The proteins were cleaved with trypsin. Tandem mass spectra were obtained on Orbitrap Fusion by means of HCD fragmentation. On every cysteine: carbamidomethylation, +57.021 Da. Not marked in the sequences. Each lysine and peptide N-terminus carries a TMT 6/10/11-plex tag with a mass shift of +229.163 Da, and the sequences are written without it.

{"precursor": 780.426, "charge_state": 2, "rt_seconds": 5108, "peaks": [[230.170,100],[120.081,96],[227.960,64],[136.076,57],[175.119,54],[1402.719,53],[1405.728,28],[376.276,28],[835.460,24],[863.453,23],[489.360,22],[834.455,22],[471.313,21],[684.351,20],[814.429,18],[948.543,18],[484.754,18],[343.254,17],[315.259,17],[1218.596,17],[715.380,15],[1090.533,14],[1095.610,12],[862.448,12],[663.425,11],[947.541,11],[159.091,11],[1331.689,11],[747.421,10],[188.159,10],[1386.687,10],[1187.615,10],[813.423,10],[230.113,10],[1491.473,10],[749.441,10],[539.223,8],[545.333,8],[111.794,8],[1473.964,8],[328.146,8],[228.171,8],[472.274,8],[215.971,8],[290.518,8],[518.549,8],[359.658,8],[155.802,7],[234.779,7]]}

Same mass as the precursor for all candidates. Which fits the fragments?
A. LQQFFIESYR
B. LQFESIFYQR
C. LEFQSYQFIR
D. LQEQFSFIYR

B = LQFESIFYQR.

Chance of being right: 99%
Identified fragments: imm. F at 120.08, imm. Y at 136.08, y1 at 175.12, whole tag at 230.17, a1 at 315.26, b1 at 343.25, b2 at 471.31, b4 at 747.42, y6 at 813.42, b5 at 834.46, b6 at 947.54